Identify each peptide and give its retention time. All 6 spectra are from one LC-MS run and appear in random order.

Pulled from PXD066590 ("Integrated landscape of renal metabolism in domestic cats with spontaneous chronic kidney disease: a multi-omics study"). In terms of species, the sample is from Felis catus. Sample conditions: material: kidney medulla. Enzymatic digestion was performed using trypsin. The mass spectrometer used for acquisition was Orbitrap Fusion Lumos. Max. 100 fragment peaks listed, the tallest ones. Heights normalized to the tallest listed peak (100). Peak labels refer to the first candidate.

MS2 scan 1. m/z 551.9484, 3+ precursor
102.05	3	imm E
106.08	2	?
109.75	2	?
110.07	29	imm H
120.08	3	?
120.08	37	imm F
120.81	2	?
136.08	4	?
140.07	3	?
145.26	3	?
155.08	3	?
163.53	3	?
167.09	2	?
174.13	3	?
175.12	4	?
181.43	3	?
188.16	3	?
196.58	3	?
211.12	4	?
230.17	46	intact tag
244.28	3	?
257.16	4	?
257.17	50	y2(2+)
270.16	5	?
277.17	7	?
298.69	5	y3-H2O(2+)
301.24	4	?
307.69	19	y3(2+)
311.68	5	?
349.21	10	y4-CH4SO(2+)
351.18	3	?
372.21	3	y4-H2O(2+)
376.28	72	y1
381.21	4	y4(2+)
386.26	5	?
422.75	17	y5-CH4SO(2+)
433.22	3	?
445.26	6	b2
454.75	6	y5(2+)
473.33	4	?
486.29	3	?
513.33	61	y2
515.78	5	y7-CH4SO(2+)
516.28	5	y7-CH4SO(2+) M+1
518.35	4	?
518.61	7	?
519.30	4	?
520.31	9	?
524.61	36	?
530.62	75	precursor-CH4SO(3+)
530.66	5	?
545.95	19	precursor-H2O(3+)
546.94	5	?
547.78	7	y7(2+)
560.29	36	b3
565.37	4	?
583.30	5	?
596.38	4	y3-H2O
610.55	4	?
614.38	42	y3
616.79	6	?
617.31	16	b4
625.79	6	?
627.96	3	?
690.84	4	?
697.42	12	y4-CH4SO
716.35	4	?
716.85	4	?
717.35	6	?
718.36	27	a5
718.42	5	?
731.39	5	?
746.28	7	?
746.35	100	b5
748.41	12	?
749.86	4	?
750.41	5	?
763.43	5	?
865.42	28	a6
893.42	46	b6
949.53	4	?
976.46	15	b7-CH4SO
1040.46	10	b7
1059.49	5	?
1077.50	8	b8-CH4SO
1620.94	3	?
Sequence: (+229.16)-SQN(+0.98)GEFM(+15.99)THK(+229.16) - 0.99
Eluted at 23.0 min

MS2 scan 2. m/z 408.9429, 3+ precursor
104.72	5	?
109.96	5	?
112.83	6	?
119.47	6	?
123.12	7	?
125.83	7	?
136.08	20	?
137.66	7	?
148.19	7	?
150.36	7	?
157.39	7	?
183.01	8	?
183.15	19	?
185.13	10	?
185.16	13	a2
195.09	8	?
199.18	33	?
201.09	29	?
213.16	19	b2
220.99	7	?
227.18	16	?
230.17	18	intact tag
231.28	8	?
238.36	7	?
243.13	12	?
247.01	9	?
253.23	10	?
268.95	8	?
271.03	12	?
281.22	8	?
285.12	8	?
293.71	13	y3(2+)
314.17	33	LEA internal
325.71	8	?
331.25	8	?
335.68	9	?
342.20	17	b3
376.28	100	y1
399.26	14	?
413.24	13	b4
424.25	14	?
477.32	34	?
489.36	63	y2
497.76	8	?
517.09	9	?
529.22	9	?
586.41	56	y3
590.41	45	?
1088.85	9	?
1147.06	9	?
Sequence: VLEALLPLK(+229.16) - 0.99
Eluted at 128.8 min

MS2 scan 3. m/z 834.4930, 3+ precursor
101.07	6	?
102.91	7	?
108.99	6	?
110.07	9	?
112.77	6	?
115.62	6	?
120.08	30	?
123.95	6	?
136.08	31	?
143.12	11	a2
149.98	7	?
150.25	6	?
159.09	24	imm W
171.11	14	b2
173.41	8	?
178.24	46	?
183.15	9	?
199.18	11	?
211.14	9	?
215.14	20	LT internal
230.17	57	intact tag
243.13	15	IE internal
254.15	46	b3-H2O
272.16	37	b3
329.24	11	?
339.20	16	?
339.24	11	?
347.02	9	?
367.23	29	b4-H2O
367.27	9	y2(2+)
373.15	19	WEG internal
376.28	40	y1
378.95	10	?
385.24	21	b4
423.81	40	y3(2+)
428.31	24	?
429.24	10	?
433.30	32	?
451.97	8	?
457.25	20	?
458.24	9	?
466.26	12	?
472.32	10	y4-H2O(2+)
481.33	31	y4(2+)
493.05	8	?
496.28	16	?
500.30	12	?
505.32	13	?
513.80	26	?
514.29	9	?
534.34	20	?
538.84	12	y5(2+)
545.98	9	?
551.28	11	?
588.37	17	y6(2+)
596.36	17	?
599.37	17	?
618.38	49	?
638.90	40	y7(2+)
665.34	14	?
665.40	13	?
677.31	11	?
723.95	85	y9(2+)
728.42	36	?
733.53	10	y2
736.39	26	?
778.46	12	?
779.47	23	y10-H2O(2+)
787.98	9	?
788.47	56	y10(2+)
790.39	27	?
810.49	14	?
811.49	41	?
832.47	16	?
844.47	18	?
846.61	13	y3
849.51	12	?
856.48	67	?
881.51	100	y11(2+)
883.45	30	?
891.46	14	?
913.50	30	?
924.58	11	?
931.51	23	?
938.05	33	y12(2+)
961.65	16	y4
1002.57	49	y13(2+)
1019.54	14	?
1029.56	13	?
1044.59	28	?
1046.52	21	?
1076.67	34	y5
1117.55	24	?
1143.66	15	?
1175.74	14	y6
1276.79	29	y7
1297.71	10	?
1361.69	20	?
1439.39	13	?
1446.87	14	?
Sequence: GLTLIELWEGLTVDDIK(+229.16)K(+229.16) - 0.99
Eluted at 157.8 min

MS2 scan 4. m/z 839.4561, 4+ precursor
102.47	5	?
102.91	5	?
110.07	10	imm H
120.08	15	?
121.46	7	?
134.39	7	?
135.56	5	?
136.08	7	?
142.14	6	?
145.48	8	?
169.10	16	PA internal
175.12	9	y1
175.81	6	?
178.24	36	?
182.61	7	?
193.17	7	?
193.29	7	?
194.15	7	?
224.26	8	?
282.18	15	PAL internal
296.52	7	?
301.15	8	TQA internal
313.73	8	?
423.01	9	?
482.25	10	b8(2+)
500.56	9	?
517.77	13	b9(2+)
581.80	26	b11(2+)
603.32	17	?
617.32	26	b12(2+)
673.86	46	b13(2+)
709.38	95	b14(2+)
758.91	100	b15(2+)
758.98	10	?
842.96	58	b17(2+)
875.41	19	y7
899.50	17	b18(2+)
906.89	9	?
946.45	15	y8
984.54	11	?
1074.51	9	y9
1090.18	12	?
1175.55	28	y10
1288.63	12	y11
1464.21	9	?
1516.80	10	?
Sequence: RDELLAQHAAGALAVPALVAVLTQAIEEAEER - 0.99
Eluted at 165.0 min

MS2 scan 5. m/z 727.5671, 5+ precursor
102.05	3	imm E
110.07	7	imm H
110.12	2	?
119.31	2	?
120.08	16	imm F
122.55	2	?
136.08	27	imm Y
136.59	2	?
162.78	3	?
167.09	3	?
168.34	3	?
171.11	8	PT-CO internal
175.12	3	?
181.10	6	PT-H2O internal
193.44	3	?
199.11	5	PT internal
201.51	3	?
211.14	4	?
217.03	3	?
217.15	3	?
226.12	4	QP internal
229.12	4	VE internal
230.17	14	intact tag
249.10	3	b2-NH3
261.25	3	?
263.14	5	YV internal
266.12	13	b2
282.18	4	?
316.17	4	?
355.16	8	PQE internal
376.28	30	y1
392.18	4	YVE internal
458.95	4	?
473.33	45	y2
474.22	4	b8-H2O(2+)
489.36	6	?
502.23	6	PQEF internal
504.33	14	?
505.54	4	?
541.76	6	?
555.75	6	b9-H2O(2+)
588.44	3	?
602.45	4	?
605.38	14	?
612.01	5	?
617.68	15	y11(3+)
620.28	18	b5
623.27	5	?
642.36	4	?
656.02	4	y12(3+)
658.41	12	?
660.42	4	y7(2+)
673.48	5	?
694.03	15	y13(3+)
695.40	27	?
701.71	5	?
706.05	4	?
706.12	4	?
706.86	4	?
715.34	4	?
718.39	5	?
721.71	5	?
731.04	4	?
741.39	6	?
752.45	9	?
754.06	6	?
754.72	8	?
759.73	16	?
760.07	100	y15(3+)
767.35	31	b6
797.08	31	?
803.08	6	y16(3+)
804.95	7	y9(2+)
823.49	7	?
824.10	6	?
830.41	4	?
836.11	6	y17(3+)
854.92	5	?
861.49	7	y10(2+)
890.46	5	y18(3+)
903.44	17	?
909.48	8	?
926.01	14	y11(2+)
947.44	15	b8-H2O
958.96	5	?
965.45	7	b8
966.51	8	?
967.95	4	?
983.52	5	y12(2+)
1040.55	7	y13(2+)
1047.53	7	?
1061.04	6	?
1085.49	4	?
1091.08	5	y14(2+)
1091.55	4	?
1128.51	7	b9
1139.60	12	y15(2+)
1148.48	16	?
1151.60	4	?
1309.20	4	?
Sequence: HQPQEFPTYVEPTNDEIC(+57.02)EAFRK(+229.16)DPK(+229.16) - 0.99
Eluted at 104.5 min

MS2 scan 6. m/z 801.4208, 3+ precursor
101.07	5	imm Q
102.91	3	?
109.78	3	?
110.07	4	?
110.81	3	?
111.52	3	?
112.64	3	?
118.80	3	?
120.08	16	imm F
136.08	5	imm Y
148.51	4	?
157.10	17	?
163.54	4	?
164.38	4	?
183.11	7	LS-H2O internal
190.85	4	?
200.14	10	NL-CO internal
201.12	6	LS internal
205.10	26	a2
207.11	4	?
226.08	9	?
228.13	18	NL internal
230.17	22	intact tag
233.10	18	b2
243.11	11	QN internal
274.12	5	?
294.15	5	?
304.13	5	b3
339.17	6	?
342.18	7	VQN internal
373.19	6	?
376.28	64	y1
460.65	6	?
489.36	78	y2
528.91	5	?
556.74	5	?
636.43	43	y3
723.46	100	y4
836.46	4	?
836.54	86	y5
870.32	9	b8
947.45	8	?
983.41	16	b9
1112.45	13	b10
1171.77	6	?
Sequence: TMADSSYNLEVQNILSFLK(+229.16) - 0.99
Eluted at 161.2 min